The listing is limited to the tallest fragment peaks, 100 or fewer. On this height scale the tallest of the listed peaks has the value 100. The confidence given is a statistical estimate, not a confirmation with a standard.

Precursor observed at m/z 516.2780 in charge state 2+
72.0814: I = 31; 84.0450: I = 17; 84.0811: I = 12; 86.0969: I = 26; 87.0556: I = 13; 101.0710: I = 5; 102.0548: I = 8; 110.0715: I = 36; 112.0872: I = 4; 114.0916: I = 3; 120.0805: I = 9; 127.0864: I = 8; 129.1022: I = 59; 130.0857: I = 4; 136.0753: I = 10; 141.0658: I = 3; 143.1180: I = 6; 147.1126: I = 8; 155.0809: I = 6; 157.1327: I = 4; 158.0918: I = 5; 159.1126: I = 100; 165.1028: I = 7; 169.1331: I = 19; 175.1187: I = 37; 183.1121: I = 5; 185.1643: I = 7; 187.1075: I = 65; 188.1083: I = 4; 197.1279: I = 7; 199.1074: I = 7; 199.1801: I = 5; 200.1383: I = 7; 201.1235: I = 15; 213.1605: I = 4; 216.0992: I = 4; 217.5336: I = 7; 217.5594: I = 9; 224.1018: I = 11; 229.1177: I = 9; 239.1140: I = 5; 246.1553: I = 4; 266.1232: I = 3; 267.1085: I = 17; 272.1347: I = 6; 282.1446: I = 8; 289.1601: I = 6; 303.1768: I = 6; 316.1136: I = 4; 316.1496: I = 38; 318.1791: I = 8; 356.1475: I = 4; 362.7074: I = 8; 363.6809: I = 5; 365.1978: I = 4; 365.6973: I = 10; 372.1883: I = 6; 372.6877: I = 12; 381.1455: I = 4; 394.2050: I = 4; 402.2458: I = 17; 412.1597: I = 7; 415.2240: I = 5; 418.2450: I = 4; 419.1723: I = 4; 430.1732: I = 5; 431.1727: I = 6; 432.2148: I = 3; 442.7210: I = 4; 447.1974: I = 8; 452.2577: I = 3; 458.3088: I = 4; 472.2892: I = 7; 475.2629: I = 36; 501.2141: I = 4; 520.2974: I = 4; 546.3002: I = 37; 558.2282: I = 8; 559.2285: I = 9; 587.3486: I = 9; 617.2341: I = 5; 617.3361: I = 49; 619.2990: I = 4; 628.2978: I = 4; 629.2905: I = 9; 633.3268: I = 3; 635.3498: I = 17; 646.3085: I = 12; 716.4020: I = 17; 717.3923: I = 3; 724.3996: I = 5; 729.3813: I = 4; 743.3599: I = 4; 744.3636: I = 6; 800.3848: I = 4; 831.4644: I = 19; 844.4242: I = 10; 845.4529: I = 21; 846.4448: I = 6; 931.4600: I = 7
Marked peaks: immonium V = 72.0814, immonium E-H2O = 84.0450, immonium E = 102.0548, immonium R-NH3 = 112.0872, y1-NH3 = 158.0918, a2 = 159.1126, y1 = 175.1187, b2 = 187.1075, y2 = 246.1553, b3 = 316.1496, b4 = 415.2240, y4 = 418.2450, y5 = 475.2629, y6 = 546.3002, y7 = 617.3361, y8 = 716.4020, y9 = 845.4529
Putative peptide: SVEVAAGATAR (99%)
Theoretical neutral mass: 1030.5407 Da
Precursor mass error: +0.7 ppm
Protein's organism: Mus musculus
Measured neutral mass: 1030.541 Da
Order taken from the database: S1-V2, A8-T9
Further peaks fit a co-eluting peptide: HEYQANGPEDLNR, charge 3, m/z 514.90; its peaks: b2 = 267.1085, y2 = 289.1601, y3 = 402.2458, b3 = 430.1732, b4 = 558.2282, y7 = 800.3848

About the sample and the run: The origin of the sample is Mus musculus. The sample: strain: C57BL/6; material: jejunum enterocytes. Proteolysis was carried out with trypsin. Fragmentation used: HCD.